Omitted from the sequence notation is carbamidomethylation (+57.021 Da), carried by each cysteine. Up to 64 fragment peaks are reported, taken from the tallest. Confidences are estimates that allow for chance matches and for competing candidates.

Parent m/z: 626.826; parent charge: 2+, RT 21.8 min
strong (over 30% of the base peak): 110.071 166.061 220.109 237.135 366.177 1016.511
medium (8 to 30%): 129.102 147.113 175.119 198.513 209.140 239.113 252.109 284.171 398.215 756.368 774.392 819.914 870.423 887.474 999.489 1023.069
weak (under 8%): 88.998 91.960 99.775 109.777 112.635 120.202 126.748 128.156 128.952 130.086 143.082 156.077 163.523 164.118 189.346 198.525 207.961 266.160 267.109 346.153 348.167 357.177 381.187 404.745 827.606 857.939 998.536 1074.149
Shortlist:
1. VHELNYVNHK (prob. 0.99)
Explained intensity: 66%
Bonds covered: 7 of 9
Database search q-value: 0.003
Species: Schistosoma mansoni
Specificity: one end was not made by the enzyme
Fragment annotation: 147.113 -> y1 | 284.171 -> y2 | 398.215 -> y3 | 774.392 -> y6 | 887.474 -> y7 | 1016.511 -> y8 | 237.135 -> b2 | 366.177 -> b3 | 756.368 -> b6 | 129.102 -> y1-H2O | 130.086 -> y1-NH3 | 266.160 -> y2-H2O | 381.187 -> y3-NH3 | 999.489 -> y8-NH3 | 348.167 -> b3-H2O | 209.140 -> a2 | 239.113 -> internal HE-CO | 252.109 -> internal NH | 267.109 -> internal HE | 357.177 -> internal ELN | 110.071 -> immonium H

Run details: The sample originates from Schistosoma mansoni. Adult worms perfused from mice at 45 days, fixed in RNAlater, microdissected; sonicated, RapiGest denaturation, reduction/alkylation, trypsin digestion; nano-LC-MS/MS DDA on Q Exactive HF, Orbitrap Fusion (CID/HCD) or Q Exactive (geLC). Experimental condition: material: esophageal fragment; time: adult, 45 days after mouse infection. Protease used: trypsin.